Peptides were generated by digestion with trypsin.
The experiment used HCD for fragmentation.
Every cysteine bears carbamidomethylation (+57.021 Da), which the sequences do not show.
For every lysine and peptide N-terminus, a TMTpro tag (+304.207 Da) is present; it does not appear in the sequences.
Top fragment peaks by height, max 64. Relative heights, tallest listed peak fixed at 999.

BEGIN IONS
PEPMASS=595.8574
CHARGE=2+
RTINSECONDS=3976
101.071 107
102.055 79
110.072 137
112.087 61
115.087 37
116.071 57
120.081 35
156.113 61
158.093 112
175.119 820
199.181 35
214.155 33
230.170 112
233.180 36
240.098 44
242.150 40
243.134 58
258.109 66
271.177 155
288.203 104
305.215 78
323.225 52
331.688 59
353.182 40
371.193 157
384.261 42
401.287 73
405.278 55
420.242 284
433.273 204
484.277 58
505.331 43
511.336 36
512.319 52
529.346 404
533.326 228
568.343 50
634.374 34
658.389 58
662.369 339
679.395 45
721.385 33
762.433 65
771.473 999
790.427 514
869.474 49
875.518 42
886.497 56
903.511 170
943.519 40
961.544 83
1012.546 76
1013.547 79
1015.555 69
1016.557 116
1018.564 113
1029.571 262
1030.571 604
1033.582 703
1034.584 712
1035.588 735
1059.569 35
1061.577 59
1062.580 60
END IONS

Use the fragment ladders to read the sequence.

Since the precursor at m/z 595.8574 has charge 2+, its neutral mass is 1189.700 Da.

With water plus a proton (19.018) as the starting point, the y ladder from the C-terminus reads:
y1 175.119: +156.101 = R
y2 288.203: +113.084 = L/I
y3 401.287: +113.084 = L/I
y4 529.346: +128.059 = Q
y5 658.389: +129.043 = E
y6 771.473: +113.084 = L/I
From the end of the y ladder to the whole peptide (MH+): 419.23 = D with the terminal +304.21

b ladder, read from the N-terminal end, beginning with a proton (1.007):
b1 420.242: +419.235 = D with the terminal +304.21
b2 533.326: +113.084 = L/I
b3 662.369: +129.043 = E
b4 790.427: +128.058 = Q
b5 903.511: +113.084 = L/I
The last b ion falls 269.19 short of MH+ minus water, which corresponds to a gap, perhaps L/I + R

The matched peptide is DIEQIIR, calculated mass 1189.699 Da. Caveat: nothing in these steps tells L from I.

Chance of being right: 99%
Assigned peaks: 771.473 y6; 175.119 y1; 790.427 b4; 529.346 y4; 662.369 b3; 420.242 b1; 533.326 b2; 903.511 b5; 371.193 internal IEQ; 271.177 y2-17; 158.093 y1-17; 101.071 Q immonium; 288.203 y2; 102.055 E immonium; 305.215 whole tag; 401.287 y3; 258.109 internal EQ; 762.433 a4; 112.087 R-17 immonium; 658.389 y5; 243.134 internal IE; 484.277 internal IEQI; 512.319 y4-17; 240.098 internal EQ-18; 505.331 a2; 384.261 y3-17; 875.518 a5; 242.150 internal QI; 353.182 internal IEQ-18; 511.336 y4-18; 634.374 a3; 214.155 internal QI-28